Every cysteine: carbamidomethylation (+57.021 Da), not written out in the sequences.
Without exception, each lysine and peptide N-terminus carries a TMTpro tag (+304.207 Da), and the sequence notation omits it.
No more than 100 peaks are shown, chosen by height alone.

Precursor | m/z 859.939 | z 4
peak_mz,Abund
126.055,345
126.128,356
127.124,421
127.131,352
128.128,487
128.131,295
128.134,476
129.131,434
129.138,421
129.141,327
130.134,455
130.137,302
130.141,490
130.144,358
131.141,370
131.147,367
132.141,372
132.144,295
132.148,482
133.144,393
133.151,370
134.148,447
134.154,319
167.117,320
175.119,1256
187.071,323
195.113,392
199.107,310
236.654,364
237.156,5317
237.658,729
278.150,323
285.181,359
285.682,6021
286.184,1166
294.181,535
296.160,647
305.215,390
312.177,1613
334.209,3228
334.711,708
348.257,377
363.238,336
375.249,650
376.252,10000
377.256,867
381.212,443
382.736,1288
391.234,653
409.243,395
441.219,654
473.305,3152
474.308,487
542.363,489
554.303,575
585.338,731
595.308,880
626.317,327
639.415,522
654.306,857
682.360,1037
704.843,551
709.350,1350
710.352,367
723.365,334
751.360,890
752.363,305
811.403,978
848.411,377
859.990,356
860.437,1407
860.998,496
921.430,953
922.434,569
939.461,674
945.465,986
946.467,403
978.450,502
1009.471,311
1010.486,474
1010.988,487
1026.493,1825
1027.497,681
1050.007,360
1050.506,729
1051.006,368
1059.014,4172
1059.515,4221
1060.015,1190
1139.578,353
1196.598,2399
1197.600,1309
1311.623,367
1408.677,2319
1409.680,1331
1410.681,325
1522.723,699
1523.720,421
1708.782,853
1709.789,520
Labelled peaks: 175.119: y_1 +R, 312.177: y_2 +H, 441.219: y_3 +E, 554.303: y_4 +L, 682.360: y_5 +Q, 811.403: y_6 +E, 939.461: y_7 +Q, 1026.493: y_8 +S, 1139.578: y_9 +L, 1196.598: y_10 +G, 1311.623: y_11 +D, 1408.677: y_12 +P, 704.843: y_12++, 1522.723: y_13 +N, 1708.782: y_15 +GE, 1010.486: y_18++ +PTL, 1059.014: y_19++ +P, 376.252: b_1 +A, 473.305: b_2 +P, 1009.471: y_8-NH3, 1050.007: y_19-H2O++, 1050.506: y_19-NH3++, 348.257: a_1, 542.363: a_3, 167.117: internal-PP-CO, 187.071: internal-GE, 195.113: internal-PP, 199.107: internal-PT, 278.150: internal-PPT-H2O, 294.181: internal-PPV, 296.160: internal-PPT, 381.212: internal-PPVS, 391.234: internal-PPPV, 409.243: internal-PPTL, 585.338: internal-PPPPPV, 595.308: internal-PPTLGE, 305.215: cleaved tag, 126.128: reporter, 127.124: reporter, 127.131: reporter, 128.128: reporter, 128.131: reporter, 128.134: reporter, 129.131: reporter, 129.138: reporter, 129.141: reporter, 130.134: reporter, 130.137: reporter, 130.141: reporter, 130.144: reporter, 131.141: reporter, 131.147: reporter, 132.141: reporter, 132.144: reporter, 132.148: reporter, 133.144: reporter, 133.151: reporter, 134.148: reporter, 134.154: reporter, 377.256: b_1 iso1, 474.308: b_2 iso1, 1010.988: y_18++ iso1, 1027.497: y_8 iso1, 1051.006: y_19-NH3++ iso1, 1059.515: y_19++ iso1, 1060.015: y_19++ iso2, 1197.600: y_10 iso1, 1409.680: y_12 iso1, 1410.681: y_12 iso2, 1523.720: y_13 iso1, 1709.789: y_15 iso1
Rank 1: APPPPPVSSGEPPTLGENPDGLSQEQLEHR - 99%
Modifications: only the fixed ones | Molecular formula: C143[13C]7H235N39[15N]2O51 | Calculated mass: 3435.7231 Da | Cleavages seen: 18 of 29 | From protein: B-cell CLL/lymphoma 9 protein (BCL9, O00512) | Position in protein: 330-359 | Species: Homo sapiens

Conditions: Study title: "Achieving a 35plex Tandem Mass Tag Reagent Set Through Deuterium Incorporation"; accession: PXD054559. The analysed material came from Homo sapiens. Sample conditions: material: cells. The digesting enzyme was trypsin. Ions fragmented via HCD.